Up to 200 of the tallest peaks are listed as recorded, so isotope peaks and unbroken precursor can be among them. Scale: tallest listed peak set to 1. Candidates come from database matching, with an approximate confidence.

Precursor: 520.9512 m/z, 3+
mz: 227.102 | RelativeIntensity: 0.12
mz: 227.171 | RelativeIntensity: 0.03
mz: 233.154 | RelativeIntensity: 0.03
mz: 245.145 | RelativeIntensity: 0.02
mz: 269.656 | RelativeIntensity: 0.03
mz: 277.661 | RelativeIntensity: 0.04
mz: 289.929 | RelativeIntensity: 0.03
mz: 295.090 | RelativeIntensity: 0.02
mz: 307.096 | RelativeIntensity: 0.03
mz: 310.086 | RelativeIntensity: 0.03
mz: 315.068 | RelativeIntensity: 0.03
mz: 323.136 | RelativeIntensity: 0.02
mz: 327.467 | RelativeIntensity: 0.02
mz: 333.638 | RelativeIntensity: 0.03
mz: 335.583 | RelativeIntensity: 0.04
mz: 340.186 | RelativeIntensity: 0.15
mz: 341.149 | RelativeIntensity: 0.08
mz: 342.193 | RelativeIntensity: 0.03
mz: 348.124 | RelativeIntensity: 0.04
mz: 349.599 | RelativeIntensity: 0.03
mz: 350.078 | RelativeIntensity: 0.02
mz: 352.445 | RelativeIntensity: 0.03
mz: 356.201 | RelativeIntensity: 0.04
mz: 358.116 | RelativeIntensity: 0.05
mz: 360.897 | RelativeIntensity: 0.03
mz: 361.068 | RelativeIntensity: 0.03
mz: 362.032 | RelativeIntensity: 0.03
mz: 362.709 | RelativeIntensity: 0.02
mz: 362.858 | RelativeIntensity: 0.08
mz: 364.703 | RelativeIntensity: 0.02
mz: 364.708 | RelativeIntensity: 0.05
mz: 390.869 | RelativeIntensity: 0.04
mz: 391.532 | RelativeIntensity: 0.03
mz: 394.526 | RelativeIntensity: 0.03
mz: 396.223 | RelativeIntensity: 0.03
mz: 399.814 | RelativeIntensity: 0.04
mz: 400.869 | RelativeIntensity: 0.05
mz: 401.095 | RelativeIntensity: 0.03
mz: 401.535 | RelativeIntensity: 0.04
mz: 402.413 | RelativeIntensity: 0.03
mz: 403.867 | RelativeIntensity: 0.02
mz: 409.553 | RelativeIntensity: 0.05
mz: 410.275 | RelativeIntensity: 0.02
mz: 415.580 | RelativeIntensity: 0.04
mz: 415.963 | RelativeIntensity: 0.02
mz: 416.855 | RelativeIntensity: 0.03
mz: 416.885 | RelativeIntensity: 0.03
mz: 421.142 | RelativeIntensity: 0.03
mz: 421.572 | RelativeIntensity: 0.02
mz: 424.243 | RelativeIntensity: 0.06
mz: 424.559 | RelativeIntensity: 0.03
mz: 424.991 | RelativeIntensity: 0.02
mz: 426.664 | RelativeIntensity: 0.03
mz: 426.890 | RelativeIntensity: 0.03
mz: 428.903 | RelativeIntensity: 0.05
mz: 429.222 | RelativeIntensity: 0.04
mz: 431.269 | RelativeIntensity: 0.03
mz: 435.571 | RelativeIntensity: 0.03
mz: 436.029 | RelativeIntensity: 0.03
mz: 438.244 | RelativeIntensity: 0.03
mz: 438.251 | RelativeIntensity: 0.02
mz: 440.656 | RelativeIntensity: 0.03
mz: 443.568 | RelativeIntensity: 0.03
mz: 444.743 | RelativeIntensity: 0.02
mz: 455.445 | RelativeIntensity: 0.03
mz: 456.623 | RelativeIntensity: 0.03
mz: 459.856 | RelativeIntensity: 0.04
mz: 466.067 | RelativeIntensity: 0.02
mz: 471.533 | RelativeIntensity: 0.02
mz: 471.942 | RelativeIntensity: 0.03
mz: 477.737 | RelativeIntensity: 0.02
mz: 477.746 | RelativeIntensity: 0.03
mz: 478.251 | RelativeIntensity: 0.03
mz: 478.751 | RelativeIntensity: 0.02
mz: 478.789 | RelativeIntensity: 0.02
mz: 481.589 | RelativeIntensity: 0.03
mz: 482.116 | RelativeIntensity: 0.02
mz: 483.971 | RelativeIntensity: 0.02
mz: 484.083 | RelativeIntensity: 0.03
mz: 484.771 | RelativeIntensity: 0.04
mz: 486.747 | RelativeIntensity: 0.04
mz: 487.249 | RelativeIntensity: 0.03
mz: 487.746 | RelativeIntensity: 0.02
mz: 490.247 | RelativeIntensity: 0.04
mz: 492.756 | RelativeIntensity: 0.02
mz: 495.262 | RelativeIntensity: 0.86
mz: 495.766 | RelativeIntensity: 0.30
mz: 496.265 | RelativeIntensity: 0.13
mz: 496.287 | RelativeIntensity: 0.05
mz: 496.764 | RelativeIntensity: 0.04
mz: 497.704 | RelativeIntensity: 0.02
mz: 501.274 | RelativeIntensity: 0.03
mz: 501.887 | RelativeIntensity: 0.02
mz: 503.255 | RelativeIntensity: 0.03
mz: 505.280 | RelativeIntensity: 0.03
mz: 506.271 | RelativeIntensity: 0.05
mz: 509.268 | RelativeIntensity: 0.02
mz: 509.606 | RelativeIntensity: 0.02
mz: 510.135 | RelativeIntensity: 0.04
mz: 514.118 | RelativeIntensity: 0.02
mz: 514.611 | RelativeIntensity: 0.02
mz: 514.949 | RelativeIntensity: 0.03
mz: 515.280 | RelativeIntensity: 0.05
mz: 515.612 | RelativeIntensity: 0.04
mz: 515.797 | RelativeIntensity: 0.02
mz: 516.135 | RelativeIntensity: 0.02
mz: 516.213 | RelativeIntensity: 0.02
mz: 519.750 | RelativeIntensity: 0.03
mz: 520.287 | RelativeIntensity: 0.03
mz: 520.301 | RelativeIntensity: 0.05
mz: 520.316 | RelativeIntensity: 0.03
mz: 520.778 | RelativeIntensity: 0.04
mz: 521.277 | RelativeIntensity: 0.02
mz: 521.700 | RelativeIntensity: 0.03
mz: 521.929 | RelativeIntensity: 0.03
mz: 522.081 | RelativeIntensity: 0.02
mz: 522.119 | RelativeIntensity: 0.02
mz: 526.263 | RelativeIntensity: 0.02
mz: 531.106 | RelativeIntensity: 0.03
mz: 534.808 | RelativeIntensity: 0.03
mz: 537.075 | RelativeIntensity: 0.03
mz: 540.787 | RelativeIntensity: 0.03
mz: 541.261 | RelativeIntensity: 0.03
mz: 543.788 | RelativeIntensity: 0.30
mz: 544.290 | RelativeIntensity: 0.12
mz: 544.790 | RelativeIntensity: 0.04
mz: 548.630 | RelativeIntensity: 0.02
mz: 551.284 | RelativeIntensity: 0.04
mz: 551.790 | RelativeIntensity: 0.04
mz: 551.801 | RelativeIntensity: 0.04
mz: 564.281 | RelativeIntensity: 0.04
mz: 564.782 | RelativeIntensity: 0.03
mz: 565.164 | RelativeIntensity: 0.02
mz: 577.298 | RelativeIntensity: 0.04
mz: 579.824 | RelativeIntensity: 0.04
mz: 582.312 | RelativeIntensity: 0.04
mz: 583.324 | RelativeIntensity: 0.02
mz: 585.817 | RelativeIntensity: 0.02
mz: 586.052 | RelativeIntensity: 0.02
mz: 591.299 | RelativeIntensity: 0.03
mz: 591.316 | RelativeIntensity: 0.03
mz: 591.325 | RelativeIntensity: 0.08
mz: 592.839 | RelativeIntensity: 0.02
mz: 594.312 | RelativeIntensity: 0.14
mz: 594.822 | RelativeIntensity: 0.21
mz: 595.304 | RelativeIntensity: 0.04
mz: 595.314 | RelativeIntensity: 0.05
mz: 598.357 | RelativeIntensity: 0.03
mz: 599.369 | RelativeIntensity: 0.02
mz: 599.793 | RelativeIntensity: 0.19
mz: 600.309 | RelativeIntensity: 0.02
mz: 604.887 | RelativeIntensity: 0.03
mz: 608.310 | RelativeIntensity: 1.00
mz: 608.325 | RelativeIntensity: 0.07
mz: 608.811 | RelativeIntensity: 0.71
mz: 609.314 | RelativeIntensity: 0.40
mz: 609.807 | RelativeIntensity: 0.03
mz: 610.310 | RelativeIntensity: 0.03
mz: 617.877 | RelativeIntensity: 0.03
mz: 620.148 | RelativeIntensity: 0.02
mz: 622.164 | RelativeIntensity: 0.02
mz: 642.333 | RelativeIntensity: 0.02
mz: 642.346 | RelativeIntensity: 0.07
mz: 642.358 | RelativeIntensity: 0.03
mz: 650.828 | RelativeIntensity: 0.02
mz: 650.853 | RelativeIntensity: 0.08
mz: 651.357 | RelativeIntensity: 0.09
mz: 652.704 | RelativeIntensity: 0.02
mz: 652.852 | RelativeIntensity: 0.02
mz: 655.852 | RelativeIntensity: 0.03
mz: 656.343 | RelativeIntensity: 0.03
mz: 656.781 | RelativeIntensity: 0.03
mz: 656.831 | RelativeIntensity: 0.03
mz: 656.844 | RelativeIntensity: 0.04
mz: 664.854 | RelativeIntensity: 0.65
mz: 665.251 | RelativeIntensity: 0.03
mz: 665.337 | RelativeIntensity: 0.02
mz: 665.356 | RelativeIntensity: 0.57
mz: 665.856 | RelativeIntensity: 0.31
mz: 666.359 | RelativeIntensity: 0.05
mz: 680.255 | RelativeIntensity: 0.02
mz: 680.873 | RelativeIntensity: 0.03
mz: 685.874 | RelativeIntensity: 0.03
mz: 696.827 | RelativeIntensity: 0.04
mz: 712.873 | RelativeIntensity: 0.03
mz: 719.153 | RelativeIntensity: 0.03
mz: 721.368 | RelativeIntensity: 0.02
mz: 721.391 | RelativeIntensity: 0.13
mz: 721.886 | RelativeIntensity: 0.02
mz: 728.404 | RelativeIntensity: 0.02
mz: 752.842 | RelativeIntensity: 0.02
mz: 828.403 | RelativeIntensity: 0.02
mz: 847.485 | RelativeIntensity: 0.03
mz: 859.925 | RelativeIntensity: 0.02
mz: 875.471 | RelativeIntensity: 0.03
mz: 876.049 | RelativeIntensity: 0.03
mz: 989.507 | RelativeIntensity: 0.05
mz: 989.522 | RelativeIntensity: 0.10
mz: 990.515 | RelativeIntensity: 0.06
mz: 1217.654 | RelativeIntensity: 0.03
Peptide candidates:
1) KERAAATFNPELIT (prob. 99%)
Modified residues: none; Precursor mass error: +0.6 ppm; Cleavages seen: 8 of 13; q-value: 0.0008; Observed mass: 1559.832 Da; Order not fixed by the main ion series: E2-T7
Interpreted peaks: 233.154 -> y2 | 478.251 -> y13 3+ | 728.404 -> b7 | 364.708 -> b7 2+ | 875.471 -> b8 | 438.244 -> b8 2+ | 989.522 -> b9 | 495.262 -> b9 2+ | 543.788 -> b10 2+ | 608.310 -> b11 2+ | 664.854 -> b12 2+ | 721.391 -> b13 2+ | 269.656 -> b5-H2O 2+ | 486.747 -> b9-NH3 2+ | 599.793 -> b11-NH3 2+ | 655.852 -> b12-H2O 2+ | 656.343 -> b12-NH3 2+ | 712.873 -> b13-NH3 2+ | 847.485 -> a8 | 514.949 -> p-H2O 3+ | 515.280 -> p-NH3 3+ | 227.102 -> int. PE | 323.136 -> int. NPE-H2O | 340.186 -> int. PEL | 341.149 -> int. NPE | 487.249 -> b9-NH3 2+ isotope | 487.746 -> b9-NH3 2+ 2nd isotope | 495.766 -> b9 2+ isotope | 496.265 -> b9 2+ 2nd isotope | 496.764 -> b9 2+ 3rd isotope | 515.612 -> p-NH3 3+ isotope | 544.290 -> b10 2+ isotope | 544.790 -> b10 2+ 2nd isotope | 608.811 -> b11 2+ isotope | 609.314 -> b11 2+ 2nd isotope | 656.844 -> b12-NH3 2+ isotope | 665.356 -> b12 2+ isotope | 665.856 -> b12 2+ 2nd isotope | 666.359 -> b12 2+ 3rd isotope | 721.886 -> b13 2+ isotope

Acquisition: The origin of the sample is Mus musculus. Conditions of this sample: material: kidney; extract: endogenous peptide extract. The peptides were analyzed without enzymatic digestion. The measurements were made on timsTOF HT.